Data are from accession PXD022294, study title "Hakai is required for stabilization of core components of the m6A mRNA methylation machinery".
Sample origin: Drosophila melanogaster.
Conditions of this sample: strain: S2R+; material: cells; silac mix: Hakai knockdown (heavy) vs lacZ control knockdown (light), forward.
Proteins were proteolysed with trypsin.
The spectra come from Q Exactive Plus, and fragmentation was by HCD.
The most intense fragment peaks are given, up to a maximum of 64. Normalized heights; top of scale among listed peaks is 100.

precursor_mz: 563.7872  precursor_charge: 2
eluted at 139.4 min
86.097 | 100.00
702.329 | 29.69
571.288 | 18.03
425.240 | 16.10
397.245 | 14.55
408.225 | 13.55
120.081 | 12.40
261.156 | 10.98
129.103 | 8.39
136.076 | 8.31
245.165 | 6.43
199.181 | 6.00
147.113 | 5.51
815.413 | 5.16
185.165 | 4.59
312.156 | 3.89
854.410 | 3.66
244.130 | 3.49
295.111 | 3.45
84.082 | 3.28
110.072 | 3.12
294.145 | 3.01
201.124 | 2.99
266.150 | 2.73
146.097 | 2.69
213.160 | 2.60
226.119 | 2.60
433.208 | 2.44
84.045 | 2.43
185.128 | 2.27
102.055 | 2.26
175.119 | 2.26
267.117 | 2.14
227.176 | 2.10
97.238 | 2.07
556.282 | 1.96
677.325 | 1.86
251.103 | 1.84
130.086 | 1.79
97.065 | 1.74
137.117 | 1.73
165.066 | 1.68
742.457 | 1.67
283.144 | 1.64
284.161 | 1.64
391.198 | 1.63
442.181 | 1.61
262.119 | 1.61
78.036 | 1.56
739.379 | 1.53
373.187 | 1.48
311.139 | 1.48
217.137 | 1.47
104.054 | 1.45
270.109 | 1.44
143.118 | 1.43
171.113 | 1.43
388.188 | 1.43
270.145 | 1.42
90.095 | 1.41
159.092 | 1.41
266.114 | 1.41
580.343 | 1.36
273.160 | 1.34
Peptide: (-17.03)-QSLIMYFNK - 0.99
Elemental formula: C53H79N11O14S
Calculated mass: 1125.5529 Da
Precursor mass error: +6.2 ppm
Explained intensity: 80%
Cleavages seen: 6 of 8
Measured neutral mass: 1125.560 Da
Residues the ladder does not order: Q1-L3
Annotation:
84.045	a1
84.082	immonium K-NH3
86.097	immonium L/I
104.054	immonium M
120.081	immonium F
129.103	y1-H2O
130.086	y1-NH3
136.076	immonium Y
147.113	y1
199.181	internal LI-CO
201.124	internal SL
227.176	internal LI
244.130	y2-NH3
261.156	y2
262.119	internal FN
267.117	internal MY-CO
283.144	internal YF-CO
284.161	a3
294.145	b3-H2O
295.111	internal MY
311.139	internal YF
312.156	b3
391.198	y3-NH3
397.245	a4
408.225	y3
425.240	b4
442.181	internal MYF
556.282	b5
571.288	y4
702.329	y5
815.413	y6